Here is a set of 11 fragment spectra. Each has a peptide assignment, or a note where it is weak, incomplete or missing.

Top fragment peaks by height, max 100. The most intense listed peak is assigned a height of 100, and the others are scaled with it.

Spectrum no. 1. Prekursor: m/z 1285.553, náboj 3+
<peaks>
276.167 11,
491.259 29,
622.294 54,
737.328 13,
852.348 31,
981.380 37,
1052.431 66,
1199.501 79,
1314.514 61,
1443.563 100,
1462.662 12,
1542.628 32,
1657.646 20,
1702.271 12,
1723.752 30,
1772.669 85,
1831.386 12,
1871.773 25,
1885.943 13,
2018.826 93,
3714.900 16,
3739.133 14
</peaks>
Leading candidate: NIADSKNDNGTDSEYVIFVDDVEDFAEDDMGSATR
Confidence: highly likely
Modifications: none | Calculated monoisotopic mass: 3853.6385 Da | Bonds covered: 16 of 34 | Precursor neutral mass: 3853.637 Da
Identified fragments: 1443.563 = y13 | 2018.826 = y18 | 1772.669 = y16 | 1199.501 = y11 | 1052.431 = y10 | 1314.514 = y12 | 622.294 = y6 | 981.380 = y9 | 1542.628 = y14 | 852.348 = y8 | 1723.752 = b16 | 491.259 = y5 | 1871.773 = y17 | 1657.646 = y15 | 737.328 = y7 | 276.167 = y2

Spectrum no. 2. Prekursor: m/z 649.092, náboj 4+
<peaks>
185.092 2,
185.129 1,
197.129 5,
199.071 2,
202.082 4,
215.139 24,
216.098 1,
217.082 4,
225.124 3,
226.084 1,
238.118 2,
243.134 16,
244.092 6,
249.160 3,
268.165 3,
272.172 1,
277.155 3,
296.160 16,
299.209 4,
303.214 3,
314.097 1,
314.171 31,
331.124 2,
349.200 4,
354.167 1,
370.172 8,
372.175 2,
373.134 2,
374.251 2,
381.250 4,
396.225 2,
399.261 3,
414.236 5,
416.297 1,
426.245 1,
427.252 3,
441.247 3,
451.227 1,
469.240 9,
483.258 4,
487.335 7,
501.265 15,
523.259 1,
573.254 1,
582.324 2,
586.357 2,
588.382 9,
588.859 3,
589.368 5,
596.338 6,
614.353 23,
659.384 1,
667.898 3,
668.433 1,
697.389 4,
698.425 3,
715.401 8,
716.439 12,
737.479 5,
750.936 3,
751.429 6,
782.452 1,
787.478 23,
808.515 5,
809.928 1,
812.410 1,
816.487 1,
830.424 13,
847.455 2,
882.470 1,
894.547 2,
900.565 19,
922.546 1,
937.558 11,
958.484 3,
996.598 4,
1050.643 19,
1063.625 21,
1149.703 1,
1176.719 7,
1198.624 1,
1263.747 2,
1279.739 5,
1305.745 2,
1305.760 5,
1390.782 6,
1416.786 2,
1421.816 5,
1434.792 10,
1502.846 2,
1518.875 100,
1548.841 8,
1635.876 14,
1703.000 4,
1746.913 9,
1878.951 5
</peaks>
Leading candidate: KGIDSLTDQSNEELYLAQTALRK
Confidence: almost certain
Modifications: none | Calculated monoisotopic mass: 2592.3395 Da | Bonds covered: 19 of 22 | Precursor neutral mass: 2592.339 Da
Identified fragments: 215.139 = internal-LT | 787.478 = y7 | 614.353 = b6 | 1063.625 = y9 | 900.565 = y8 | 243.134 = internal-EL | 501.265 = b5 | 1635.876 = y14 | 830.424 = b8 | 716.439 = y6 | 1434.792 = y12 | 588.382 = y5 | 1746.913 = y15-NH3 | 715.401 = b7 | 1548.841 = y13 | 1176.719 = y10 | 487.335 = y4 | 244.092 = internal-DQ | 596.338 = b6-H2O | 414.236 = b4 | 1305.760 = y11 | 1878.951 = y16 | 197.129 = internal-LT-H2O | 483.258 = b5-H2O | 202.082 = internal-SN | 349.200 = b7-H2O(2+) | 299.209 = b3 | 217.082 = internal-TD | 697.389 = b7-H2O | 303.214 = y2 | 698.425 = y6-H2O | 249.160 = internal-LY-CO | 958.484 = b9 | 588.859 = y10(2+) | 225.124 = internal-EL-H2O | 277.155 = internal-LY | 331.124 = internal-DQS | 396.225 = b4-H2O | 372.175 = internal-EEL | 199.071 = internal-TD-H2O | 373.134 = internal-NEE | 586.357 = a6 | 1416.786 = y12-H2O | 354.167 = internal-EEL-H2O | 416.297 = y3 | 812.410 = b8-H2O | 809.928 = y14-NH3(2+) | 185.129 = internal-LA | 216.098 = internal-QS | 882.470 = y15(2+) | 523.259 = b10(2+)

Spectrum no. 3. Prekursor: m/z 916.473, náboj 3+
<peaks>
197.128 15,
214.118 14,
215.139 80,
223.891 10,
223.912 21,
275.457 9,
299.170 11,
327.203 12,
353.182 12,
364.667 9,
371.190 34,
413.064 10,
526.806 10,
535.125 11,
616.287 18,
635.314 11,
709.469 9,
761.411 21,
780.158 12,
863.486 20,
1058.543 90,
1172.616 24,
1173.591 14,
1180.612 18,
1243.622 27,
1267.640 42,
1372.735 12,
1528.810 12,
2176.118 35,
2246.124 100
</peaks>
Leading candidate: TLSSIASAMNMIGVKANPEATSVALDR
Confidence: about even
Precursor neutral mass: 2746.397 Da
Identified fragments: 2246.124 = y22 | 1058.543 = y10 | 215.139 = b2 | 371.190 = b4-H2O | 1243.622 = y12 | 761.411 = y7 | 197.128 = b2-H2O

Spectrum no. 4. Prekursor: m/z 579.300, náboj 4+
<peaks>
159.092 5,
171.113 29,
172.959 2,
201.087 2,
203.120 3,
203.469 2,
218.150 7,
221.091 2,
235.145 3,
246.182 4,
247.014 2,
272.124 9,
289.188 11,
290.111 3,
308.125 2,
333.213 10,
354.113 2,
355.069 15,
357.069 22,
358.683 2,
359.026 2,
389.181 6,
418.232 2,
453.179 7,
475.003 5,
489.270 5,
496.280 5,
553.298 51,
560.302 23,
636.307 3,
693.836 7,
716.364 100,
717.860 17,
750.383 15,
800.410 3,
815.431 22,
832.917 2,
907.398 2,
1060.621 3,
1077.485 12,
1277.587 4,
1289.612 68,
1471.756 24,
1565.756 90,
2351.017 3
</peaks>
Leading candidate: KLDDGSTVREMGPIVYGYSVK
Confidence: highly likely
Modifications: none | Calculated monoisotopic mass: 2313.1675 Da | Bonds covered: 8 of 20 | Precursor neutral mass: 2313.171 Da
Identified fragments: 716.364 = y6 | 1289.612 = b12 | 553.298 = y5 | 815.431 = y7 | 750.383 = b14(2+) | 333.213 = y3 | 693.836 = b13(2+) | 496.280 = y4 | 246.182 = y2 | 636.307 = b12-H2O(2+) | 290.111 = internal-GYS-H2O | 308.125 = internal-GYS | 221.091 = internal-YG | 358.683 = y6(2+)

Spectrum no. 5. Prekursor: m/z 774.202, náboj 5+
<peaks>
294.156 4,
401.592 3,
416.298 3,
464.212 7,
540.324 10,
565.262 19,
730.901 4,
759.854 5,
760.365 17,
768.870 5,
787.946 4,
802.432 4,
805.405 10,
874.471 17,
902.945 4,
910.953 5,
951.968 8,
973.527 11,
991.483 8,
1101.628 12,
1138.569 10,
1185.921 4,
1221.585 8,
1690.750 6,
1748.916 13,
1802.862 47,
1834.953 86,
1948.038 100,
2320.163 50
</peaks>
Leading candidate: QPATTTPPRPEDSASLGNVLSSSLDMLKIEDAEIRK
Confidence: highly likely
Modifications: none | Calculated monoisotopic mass: 3865.9731 Da | Bonds covered: 9 of 35 | Precursor neutral mass: 3865.974 Da
Identified fragments: 1948.038 = y17 | 1834.953 = y16 | 1802.862 = b18-H2O | 874.471 = y15(2+) | 760.365 = b15-NH3(2+) | 1101.628 = y9 | 973.527 = y8 | 1138.569 = b23-H2O(2+) | 951.968 = b19-NH3(2+) | 910.953 = b18(2+) | 759.854 = b15-H2O(2+) | 768.870 = b15(2+) | 730.901 = y12(2+) | 416.298 = y3

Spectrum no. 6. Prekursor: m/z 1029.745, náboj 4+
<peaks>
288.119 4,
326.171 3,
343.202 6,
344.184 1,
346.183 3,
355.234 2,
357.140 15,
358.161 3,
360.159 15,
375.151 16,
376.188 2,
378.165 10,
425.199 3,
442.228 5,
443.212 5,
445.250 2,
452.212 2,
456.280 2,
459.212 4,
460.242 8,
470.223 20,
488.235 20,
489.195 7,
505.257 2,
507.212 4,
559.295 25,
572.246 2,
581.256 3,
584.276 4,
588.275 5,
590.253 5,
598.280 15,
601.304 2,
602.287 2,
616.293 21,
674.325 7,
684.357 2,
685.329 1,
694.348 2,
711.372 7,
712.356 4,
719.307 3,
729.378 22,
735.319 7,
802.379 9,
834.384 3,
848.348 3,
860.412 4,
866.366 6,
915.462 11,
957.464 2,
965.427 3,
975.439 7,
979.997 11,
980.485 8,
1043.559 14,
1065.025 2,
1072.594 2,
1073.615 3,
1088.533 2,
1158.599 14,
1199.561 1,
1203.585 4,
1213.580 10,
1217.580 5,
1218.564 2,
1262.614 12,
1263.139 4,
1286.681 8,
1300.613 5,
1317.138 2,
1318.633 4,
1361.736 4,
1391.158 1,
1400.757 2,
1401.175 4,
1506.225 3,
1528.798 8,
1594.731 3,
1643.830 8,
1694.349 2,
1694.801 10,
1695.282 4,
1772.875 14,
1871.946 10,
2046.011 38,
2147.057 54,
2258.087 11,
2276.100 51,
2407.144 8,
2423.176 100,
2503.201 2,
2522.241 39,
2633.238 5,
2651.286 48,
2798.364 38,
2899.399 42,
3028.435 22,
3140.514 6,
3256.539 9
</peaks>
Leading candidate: SGETLQIMDLETFEVFETSSVEDEIKDKLQDNVNGR
Confidence: almost certain
Modifications: none | Calculated monoisotopic mass: 4114.9529 Da | Bonds covered: 29 of 35 | Precursor neutral mass: 4114.951 Da
Identified fragments: 2423.176 = y21 | 2147.057 = y19 | 2276.100 = y20 | 2651.286 = y23 | 2899.399 = y25 | 2522.241 = y22 | 2046.011 = y18 | 2798.364 = y24 | 559.295 = y5 | 3028.435 = y26 | 729.378 = b7 | 616.293 = b6 | 488.235 = b5 | 470.223 = b5-H2O | 375.151 = b4 | 598.280 = b6-H2O | 357.140 = b4-H2O | 360.159 = internal-IMD | 1158.599 = y10 | 1043.559 = y9 | 1772.875 = y15 | 2258.087 = y20-H2O | 979.997 = y17(2+) | 915.462 = y8 | 378.165 = internal-ETF | 1871.946 = y16 | 3256.539 = y28 | 802.379 = y7 | 1643.830 = y14 | 460.242 = a5 | 1528.798 = y13 | 1286.681 = y11 | 711.372 = b7-H2O | 674.325 = y6 | 975.439 = b9 | 1300.613 = b12-H2O | 1217.580 = b11 | 1318.633 = b12 | 860.412 = b8 | 459.212 = internal-DLET | 712.356 = b7-NH3 | 1203.585 = y21-NH3(2+) | 288.119 = internal-GET | 507.212 = internal-ETFE | 1594.731 = b14 | 1506.225 = y26-NH3(2+) | 346.183 = y3 | 358.161 = internal-DLE | 326.171 = internal-ETL-H2O | 376.188 = internal-FEV | 1088.533 = b10 | 456.280 = internal-TLQI | 1065.025 = y19-H2O(2+) | 355.234 = internal-LQI | 1317.138 = y23-H2O(2+) | 445.250 = y4 | 1391.158 = y24-NH3(2+) | 1199.561 = b11-H2O | 344.184 = internal-ETL

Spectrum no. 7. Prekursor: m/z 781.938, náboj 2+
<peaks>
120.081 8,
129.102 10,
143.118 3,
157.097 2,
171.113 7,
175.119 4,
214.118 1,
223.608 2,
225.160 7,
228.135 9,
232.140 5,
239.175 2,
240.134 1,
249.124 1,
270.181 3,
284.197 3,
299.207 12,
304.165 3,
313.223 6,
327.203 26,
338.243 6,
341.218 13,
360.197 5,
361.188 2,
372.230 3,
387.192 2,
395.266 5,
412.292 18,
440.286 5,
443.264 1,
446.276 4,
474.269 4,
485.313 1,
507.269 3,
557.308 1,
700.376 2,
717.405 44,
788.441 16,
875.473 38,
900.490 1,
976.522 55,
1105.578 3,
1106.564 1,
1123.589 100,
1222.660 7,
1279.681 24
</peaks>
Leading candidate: LGIGVFTSAPLFQGR
Confidence: almost certain
Modifications: none | Calculated monoisotopic mass: 1561.8617 Da | Bonds covered: 12 of 14 | Precursor neutral mass: 1561.861 Da
Identified fragments: 1123.589 = y10 | 976.522 = y9 | 717.405 = y6 | 875.473 = y8 | 327.203 = internal-GIGV | 1279.681 = y12 | 412.292 = a5 | 788.441 = y7 | 341.218 = b4 | 129.102 = internal-GV-CO | 228.135 = internal-GIG | 120.081 = imm. F | 1222.660 = y11 | 171.113 = b2 | 313.223 = a4 | 440.286 = b5 | 360.197 = y3 | 232.140 = y2 | 175.119 = y1 | 270.181 = internal-IGV | 143.118 = a2 | 507.269 = y4 | 304.165 = internal-GVF | 1105.578 = y10-H2O | 284.197 = b3 | 157.097 = internal-GV | 700.376 = y6-NH3 | 249.124 = internal-FT | 1106.564 = y10-NH3

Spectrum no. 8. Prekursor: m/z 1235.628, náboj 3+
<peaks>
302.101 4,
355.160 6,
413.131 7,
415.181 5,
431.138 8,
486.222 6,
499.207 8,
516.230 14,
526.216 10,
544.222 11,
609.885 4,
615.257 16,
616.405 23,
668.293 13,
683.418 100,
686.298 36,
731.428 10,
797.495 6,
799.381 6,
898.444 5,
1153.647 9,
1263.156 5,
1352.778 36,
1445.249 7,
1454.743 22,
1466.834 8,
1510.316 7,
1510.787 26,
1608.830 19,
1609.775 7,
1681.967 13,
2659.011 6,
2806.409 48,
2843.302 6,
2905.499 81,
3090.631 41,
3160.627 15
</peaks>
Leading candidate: EADDLAAIVVNAALSVAEKTDGGFRMDVDDIKVEK
Confidence: highly likely
Modifications: none | Calculated monoisotopic mass: 3703.8615 Da | Bonds covered: 9 of 34 | Precursor neutral mass: 3703.862 Da
Identified fragments: 3090.631 = y29 | 686.298 = b7 | 616.405 = y5 | 1608.830 = y14 | 615.257 = b6 | 516.230 = a5 | 668.293 = b7-H2O | 544.222 = b5 | 731.428 = y6 | 526.216 = b5-H2O | 431.138 = b4 | 1510.316 = y28(2+) | 413.131 = b4-H2O | 1445.249 = y27-NH3(2+) | 799.381 = b8 | 898.444 = b9 | 415.181 = internal-ADDL

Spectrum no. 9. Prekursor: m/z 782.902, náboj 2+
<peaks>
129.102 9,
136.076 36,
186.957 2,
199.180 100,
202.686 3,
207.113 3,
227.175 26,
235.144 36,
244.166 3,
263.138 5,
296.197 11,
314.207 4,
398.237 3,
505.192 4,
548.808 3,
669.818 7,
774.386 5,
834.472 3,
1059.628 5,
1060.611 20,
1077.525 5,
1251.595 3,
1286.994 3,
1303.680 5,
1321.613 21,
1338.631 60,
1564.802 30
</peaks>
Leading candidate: LISFSDRLKQDNE
Confidence: highly likely
Modifications: none | Calculated monoisotopic mass: 1563.7893 Da | Bonds covered: 3 of 12 | Precursor neutral mass: 1563.789 Da
Identified fragments: 199.180 = a2 | 1338.631 = y11 | 1564.802 = precursor | 227.175 = b2 | 1321.613 = y11-NH3 | 1060.611 = b9 | 296.197 = b3-H2O | 669.818 = y11(2+) | 774.386 = precursor-NH3(2+) | 314.207 = b3 | 505.192 = y4 | 1251.595 = y10

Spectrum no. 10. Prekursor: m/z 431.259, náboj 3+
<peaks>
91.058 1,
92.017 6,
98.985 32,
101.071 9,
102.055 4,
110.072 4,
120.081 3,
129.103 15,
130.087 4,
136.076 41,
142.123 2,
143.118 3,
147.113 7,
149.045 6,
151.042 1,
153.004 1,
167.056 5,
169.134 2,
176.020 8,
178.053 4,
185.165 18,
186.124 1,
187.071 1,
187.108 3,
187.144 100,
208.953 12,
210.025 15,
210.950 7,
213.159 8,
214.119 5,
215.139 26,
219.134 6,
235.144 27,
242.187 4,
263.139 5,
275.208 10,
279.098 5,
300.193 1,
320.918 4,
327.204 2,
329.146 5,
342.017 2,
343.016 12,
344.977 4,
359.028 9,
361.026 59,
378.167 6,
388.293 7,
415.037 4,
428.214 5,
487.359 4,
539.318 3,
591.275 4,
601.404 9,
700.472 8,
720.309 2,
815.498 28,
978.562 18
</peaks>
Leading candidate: TLVYDVNVIKK
Confidence: almost certain
Modifications: none | Calculated monoisotopic mass: 1290.7547 Da | Bonds covered: 9 of 10 | Precursor neutral mass: 1290.755 Da
Identified fragments: 187.144 = a2 | 136.076 = imm. Y | 815.498 = y7 | 235.144 = internal-VY-CO | 215.139 = b2 | 978.562 = y8 | 185.165 = internal-LV-CO | 129.103 = y1-H2O | 275.208 = y2 | 601.404 = y5 | 700.472 = y6 | 213.159 = internal-LV | 388.293 = y3 | 147.113 = y1 | 378.167 = internal-VYD | 279.098 = internal-YD | 428.214 = internal-DVNV | 329.146 = internal-DVN | 214.119 = internal-VN | 263.139 = internal-VY | 487.359 = y4 | 242.187 = internal-IK | 130.087 = y1-NH3 | 539.318 = y9(2+) | 327.204 = internal-NVI | 186.124 = internal-VN-CO

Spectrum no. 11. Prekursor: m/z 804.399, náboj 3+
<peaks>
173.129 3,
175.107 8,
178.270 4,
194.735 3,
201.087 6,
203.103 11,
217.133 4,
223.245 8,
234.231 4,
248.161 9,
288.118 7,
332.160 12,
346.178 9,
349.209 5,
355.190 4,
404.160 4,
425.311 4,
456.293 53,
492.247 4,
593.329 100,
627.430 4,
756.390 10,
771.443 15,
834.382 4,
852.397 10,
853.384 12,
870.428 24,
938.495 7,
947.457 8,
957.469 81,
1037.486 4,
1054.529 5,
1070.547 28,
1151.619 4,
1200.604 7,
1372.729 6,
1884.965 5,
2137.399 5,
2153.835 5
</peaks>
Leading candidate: TTFFNSATLASAEISNYPFTTK
Confidence: highly likely
Modifications: none | Calculated monoisotopic mass: 2410.1693 Da | Bonds covered: 9 of 21 | Precursor neutral mass: 2410.175 Da
Identified fragments: 593.329 = y5 | 957.469 = y8 | 1070.547 = y9 | 870.428 = y7 | 853.384 = b8-NH3 | 332.160 = b3-H2O | 203.103 = b2 | 756.390 = y6 | 852.397 = b8-H2O | 346.178 = internal-PFT | 248.161 = y2 | 175.107 = y3(2+) | 288.118 = internal-SAE | 201.087 = internal-AE | 1054.529 = b10 | 349.209 = y3 | 1037.486 = b10-NH3

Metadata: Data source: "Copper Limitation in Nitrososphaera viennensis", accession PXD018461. Sample origin: Nitrososphaera viennensis EN76. Digestion of the proteins employed trypsin. Instrument of acquisition: Q Exactive Plus. These are deconvoluted peaks, so an ion of higher charge, the precursor included, can appear at its 1+ m/z.